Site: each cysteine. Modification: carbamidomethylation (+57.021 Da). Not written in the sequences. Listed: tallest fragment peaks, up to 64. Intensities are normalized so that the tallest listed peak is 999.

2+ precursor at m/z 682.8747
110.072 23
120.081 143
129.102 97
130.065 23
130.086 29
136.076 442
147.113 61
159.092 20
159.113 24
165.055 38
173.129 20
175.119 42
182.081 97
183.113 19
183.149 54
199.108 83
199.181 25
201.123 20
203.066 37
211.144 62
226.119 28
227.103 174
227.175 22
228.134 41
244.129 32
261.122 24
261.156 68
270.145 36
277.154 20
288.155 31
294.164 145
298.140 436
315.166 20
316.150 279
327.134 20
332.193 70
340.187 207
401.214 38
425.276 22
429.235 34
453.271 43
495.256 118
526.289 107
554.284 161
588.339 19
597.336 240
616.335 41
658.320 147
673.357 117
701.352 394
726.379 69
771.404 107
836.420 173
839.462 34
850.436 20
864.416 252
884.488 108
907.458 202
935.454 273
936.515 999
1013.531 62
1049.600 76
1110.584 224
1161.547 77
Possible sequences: {"DSIIPLEPVPER": "almost certain, 99%"}
Molecular formula: C61H101N15O20; Mass error: +0.1 ppm; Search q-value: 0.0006; Precursor neutral mass: 1363.735 Da
Ion assignments:
y1	175.119
b2	203.066
a3	288.155
b3-H2O	298.140
b3	316.150
int(PLE)	340.187
y3	401.214
b4	429.235
int(IPLE)	453.271
b5	526.289
y5	597.336
y6	726.379
y7	839.462
y8	936.515
y9	1049.600

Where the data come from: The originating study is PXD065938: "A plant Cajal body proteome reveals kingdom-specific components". The sample is from Nicotiana benthamiana. Formaldehyde-fixed leaves; FANS then FAPS of CoilinA-GFP particles, ultracentrifugation; or TurboID biotin labelling with streptavidin enrichment. SDS-PAGE in-gel digestion, C18 StageTips; nanoLC-MS/MS on Exploris 480 (top20 HCD) or Q Exactive HF (top7). Sample details: material: leaf; extract: streptavidin-enriched biotinylated proteins; treatment: biotin labelling; method: Q Exactive HF, top7; pooled peak list. The enzyme used for digestion was trypsin. Multiply charged fragments may be listed at their singly charged m/z, since the data were charge-deconvoluted.